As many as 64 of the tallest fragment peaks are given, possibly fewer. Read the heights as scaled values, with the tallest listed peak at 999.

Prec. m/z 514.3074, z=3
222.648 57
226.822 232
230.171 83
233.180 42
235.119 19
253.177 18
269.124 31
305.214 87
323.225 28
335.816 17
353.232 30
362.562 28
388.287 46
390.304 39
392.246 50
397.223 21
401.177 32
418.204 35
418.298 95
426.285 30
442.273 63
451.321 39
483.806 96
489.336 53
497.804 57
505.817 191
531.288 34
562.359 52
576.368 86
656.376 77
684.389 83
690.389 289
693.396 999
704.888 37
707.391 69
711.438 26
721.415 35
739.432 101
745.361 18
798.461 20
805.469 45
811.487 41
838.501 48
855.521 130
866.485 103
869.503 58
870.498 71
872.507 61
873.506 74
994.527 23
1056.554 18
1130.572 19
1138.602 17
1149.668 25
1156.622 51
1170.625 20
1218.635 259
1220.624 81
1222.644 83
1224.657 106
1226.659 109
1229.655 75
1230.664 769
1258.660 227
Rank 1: (tmtpro)-SWK(tmtpro)LNER
Estimated probability: 80%
Other possibilities: anything else 20%
Interpreted peaks: 505.82 is b(3)²⁺, 305.21 is tag ion, 562.36 is b(4)²⁺, 392.25 is b(1), 418.20 is y(3), 531.29 is y(4), 401.18 is y(3)-NH3, 1149.67 is y(6)

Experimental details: The proteins were cleaved with trypsin. The instrument used was Orbitrap Fusion Lumos.